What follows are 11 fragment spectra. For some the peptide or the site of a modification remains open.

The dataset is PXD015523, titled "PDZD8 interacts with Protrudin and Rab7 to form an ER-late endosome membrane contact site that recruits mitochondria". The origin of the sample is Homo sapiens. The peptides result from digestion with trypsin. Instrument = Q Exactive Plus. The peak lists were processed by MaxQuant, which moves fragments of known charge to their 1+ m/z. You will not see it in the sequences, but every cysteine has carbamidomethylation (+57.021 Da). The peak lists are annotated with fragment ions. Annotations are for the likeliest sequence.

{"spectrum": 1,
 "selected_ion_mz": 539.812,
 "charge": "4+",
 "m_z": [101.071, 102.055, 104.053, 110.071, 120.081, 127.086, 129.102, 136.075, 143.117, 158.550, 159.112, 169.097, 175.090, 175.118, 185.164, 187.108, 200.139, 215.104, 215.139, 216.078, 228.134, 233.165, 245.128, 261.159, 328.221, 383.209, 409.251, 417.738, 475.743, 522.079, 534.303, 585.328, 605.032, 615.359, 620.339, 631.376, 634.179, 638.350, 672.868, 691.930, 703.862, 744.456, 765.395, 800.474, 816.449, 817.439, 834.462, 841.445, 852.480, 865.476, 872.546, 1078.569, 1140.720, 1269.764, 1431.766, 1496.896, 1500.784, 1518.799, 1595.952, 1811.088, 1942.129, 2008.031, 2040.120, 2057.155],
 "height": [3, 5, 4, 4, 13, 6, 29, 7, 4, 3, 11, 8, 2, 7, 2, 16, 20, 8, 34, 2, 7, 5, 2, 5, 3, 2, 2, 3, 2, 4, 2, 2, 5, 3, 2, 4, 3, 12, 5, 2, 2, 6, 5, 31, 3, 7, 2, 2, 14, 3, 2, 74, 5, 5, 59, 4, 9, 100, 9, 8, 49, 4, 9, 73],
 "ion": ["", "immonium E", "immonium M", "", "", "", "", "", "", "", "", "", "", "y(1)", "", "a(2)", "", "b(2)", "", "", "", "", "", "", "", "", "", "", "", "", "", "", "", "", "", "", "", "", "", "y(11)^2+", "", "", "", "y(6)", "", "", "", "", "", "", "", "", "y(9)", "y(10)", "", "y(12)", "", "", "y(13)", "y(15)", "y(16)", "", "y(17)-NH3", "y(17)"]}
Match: VDMSKVNLEVIKPWITKR (99%)
Chemical formula: C98H166N26O26S

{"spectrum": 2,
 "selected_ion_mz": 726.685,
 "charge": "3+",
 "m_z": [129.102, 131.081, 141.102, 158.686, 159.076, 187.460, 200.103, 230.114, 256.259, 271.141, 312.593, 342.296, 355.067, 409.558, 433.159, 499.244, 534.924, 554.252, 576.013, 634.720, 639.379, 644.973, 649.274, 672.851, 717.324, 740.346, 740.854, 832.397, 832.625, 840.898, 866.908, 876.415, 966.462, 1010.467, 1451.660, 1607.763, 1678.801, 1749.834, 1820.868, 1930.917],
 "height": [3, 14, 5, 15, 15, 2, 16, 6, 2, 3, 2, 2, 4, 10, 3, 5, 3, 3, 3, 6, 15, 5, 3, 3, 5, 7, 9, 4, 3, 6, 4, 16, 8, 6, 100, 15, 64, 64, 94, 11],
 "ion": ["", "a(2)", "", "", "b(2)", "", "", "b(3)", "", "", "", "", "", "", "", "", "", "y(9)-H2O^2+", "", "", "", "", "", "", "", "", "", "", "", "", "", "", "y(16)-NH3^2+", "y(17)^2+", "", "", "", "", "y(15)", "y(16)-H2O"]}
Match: GTAQYGVTKFSDLTEEEFR (60%)

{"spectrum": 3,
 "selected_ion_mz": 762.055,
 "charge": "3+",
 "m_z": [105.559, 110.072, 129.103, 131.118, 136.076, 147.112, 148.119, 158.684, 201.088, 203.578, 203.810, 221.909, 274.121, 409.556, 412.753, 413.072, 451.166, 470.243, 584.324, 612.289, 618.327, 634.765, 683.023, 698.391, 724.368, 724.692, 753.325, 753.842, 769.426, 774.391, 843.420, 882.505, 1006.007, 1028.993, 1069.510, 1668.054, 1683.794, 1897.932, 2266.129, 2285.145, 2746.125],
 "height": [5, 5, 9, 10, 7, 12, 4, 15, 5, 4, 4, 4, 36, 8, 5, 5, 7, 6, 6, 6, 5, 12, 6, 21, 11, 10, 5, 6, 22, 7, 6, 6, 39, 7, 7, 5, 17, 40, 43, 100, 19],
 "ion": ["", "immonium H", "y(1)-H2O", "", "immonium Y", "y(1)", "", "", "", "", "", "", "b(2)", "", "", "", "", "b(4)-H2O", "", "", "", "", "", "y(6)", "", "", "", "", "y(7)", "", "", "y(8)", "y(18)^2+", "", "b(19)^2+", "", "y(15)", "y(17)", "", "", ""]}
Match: LCLTLHNNEGSYLAHTQGKK (90%)
Chemical formula: C98H158N30O31S

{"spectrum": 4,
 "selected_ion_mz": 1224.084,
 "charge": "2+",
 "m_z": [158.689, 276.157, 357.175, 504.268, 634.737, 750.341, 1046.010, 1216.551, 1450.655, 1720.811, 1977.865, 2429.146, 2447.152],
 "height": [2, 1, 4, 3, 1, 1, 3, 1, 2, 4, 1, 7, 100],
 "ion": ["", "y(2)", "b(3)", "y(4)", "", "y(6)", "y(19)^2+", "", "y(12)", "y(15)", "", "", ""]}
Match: VEQLGAEGNVEESQKVMDEVEK (90%)
Chemical formula: C101H167N27O41S

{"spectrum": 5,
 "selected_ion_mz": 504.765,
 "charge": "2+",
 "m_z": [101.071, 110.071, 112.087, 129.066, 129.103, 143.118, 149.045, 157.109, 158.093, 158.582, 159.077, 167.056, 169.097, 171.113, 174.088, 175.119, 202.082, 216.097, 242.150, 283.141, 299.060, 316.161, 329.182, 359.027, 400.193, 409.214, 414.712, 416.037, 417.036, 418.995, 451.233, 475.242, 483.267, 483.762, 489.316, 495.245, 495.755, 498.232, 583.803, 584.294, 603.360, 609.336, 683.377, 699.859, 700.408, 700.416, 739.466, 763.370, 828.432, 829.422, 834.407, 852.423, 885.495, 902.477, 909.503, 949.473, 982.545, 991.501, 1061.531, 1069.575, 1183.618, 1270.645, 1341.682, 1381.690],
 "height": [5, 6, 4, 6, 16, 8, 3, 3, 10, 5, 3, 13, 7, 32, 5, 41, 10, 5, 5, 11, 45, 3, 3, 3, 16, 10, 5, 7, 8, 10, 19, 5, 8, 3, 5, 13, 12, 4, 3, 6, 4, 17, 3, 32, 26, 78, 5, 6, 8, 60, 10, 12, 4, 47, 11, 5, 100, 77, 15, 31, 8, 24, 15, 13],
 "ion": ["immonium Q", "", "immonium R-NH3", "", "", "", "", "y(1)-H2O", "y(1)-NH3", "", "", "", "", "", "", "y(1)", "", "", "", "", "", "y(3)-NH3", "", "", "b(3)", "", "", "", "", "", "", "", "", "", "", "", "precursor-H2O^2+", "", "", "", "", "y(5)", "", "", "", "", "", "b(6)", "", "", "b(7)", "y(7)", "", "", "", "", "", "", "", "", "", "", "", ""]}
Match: RQDLYSAR (90%)
Chemical formula: C42H69N15O14

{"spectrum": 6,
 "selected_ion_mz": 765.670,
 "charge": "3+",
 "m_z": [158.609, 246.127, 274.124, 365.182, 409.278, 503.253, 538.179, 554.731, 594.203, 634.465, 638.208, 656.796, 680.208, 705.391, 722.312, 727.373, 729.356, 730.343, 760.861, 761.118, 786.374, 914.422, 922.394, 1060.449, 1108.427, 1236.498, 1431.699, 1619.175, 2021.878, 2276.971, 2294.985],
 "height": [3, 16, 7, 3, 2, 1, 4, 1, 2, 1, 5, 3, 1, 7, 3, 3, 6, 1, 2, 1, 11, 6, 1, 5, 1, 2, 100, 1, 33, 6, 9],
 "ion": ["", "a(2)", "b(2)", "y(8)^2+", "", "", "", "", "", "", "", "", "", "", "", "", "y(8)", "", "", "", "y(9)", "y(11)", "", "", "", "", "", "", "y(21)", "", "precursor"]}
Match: CLPGHKEEEDGEGAGPGEQGGGK (60%)

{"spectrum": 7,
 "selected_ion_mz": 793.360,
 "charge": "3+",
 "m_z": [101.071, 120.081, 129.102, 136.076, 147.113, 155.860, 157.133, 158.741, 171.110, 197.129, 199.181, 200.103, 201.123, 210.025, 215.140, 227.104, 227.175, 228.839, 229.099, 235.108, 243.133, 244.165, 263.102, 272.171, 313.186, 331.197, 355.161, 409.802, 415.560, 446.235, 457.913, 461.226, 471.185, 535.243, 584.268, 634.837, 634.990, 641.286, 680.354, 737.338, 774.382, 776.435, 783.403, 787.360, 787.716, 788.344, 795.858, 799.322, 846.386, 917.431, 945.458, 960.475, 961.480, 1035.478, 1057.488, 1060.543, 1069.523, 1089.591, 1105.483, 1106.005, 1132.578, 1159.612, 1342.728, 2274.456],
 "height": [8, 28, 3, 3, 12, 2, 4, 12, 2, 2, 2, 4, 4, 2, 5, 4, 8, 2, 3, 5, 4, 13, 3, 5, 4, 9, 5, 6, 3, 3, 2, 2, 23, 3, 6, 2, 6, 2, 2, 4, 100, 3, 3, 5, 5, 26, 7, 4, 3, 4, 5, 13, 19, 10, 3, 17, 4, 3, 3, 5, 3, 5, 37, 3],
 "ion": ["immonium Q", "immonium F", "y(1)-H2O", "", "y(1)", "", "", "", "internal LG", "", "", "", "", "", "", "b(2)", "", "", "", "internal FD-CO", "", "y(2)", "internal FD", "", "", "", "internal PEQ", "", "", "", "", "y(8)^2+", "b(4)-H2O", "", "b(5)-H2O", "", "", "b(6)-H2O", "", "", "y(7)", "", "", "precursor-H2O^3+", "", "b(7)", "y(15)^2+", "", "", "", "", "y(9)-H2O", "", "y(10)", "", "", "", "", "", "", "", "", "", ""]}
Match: EPFDLGEPEQSNGGFPCTTAPK (90%)
Chemical formula: C103H152N26O37S

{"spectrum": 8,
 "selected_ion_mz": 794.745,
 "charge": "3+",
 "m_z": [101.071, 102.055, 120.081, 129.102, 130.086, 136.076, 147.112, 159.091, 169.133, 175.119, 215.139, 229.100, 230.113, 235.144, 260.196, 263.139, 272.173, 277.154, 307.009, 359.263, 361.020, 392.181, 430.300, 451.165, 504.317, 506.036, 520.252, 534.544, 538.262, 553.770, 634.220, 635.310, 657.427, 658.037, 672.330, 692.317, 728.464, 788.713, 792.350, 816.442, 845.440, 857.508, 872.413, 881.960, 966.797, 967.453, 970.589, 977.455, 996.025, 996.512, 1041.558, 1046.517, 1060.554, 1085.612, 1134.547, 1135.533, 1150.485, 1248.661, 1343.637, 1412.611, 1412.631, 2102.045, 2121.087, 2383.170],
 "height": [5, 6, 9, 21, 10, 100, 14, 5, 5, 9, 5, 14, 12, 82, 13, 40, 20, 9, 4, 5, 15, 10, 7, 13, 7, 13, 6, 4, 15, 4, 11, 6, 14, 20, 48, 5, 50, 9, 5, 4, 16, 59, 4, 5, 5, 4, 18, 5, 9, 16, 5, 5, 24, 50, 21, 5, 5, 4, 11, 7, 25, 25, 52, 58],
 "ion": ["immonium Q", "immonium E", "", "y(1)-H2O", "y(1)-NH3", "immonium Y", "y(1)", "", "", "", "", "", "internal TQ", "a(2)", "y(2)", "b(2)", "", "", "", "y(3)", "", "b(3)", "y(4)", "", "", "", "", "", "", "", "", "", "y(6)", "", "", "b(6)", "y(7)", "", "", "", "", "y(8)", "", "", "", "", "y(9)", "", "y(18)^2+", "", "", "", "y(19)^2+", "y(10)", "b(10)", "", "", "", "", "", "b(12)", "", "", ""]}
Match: YVETQAKENAYDLEANLAVLK (99%)
Chemical formula: C106H168N26O36

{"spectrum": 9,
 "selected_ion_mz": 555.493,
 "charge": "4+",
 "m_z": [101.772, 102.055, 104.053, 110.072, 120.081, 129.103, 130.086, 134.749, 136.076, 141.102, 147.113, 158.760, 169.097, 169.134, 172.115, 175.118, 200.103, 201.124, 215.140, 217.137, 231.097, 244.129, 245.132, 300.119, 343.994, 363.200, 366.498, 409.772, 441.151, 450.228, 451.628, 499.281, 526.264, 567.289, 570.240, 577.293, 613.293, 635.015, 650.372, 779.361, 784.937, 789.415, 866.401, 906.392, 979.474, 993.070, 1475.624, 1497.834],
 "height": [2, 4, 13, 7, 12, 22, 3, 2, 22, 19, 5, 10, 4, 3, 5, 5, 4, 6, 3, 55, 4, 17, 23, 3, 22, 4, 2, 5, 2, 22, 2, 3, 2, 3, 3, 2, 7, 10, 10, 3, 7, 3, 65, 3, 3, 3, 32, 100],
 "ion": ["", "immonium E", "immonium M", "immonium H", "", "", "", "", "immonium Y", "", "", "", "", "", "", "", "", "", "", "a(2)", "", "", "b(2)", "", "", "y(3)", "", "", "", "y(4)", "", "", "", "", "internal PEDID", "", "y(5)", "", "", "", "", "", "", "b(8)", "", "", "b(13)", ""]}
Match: LMDHGQSHPEDIDMYSTRS (90%)
Chemical formula: C91H139N27O34S2

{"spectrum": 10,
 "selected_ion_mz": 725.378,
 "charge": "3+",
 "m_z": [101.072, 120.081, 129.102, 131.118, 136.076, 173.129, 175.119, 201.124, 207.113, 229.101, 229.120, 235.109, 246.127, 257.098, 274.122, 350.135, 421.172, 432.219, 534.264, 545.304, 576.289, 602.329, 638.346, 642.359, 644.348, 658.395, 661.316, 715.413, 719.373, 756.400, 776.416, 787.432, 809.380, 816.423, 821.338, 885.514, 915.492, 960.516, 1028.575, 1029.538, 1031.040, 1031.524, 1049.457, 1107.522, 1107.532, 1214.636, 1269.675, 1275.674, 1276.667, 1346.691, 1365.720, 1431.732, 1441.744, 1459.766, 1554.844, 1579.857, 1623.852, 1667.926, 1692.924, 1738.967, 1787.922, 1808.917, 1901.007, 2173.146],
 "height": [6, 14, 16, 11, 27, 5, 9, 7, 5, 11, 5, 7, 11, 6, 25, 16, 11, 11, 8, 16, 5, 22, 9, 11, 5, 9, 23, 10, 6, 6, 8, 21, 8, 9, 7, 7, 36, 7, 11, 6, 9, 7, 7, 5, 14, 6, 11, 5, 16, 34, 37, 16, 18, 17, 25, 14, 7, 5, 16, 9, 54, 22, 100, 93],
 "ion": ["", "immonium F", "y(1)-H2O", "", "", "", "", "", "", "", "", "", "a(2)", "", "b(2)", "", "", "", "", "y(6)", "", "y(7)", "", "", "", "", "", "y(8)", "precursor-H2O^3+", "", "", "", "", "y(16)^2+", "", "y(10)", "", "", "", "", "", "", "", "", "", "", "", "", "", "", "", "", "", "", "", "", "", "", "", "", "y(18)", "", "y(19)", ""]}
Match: LCLGVRPGECFGLLGVNGAGK (90%)
Chemical formula: C94H156N28O27S2

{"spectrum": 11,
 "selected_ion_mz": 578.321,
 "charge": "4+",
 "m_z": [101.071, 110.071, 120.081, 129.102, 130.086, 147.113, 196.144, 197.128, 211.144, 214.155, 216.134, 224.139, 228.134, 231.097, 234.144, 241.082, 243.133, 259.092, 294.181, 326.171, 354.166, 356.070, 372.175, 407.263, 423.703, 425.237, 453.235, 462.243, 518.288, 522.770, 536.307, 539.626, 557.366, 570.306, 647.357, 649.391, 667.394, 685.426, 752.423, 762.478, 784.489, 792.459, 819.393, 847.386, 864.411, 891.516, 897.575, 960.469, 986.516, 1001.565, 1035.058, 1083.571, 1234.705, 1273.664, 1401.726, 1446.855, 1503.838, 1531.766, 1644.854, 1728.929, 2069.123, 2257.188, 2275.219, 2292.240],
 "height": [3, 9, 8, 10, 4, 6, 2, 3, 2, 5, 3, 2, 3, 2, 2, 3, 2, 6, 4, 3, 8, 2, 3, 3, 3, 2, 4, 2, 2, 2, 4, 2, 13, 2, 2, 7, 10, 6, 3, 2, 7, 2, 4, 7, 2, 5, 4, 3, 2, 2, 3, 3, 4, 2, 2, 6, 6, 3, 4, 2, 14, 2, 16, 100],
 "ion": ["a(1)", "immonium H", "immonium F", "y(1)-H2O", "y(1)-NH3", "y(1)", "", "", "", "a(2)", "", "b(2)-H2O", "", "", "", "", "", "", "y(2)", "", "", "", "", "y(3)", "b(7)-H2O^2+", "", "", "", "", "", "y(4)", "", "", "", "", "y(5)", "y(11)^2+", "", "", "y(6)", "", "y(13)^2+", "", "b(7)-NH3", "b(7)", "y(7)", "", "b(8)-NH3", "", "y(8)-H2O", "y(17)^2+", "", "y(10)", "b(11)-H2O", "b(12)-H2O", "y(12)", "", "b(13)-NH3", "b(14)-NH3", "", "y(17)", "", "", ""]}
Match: QIHNFSHLVSKQELLELFK (99%)
Chemical formula: C107H168N28O29